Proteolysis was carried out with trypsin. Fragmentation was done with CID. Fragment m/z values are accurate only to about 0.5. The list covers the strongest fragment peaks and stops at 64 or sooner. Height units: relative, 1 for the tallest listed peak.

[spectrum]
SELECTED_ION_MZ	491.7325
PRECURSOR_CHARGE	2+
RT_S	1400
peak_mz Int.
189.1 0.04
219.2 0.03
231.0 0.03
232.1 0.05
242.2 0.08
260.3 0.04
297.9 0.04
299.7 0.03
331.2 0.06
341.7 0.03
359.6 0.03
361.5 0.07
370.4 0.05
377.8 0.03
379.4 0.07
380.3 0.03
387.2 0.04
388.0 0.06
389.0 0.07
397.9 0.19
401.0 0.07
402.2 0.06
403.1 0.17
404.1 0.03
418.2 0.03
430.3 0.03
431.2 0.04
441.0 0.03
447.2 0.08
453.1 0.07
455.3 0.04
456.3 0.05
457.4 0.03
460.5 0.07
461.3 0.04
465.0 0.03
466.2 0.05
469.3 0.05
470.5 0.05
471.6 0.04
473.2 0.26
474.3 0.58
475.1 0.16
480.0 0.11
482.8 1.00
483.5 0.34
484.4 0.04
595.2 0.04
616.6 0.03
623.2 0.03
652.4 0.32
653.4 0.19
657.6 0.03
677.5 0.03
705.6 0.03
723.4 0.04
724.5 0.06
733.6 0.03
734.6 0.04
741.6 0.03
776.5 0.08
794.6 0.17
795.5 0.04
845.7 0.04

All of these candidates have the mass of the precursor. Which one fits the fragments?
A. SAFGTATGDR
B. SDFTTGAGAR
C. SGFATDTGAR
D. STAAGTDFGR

STAAGTDFGR, listed as D. Counting the matched b and y ions gives 2 for A, 1 for B, 2 for C and 12 for D.

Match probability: 98%
Assigned peaks:
379.4,y3
652.4,y6
794.6,y8
397.9,y8 2+
189.1,b2
260.3,b3
331.2,b4
776.5,y8-H2O
242.2,b3-H2O
482.8,precursor-H2O 2+
795.5,y8 M+1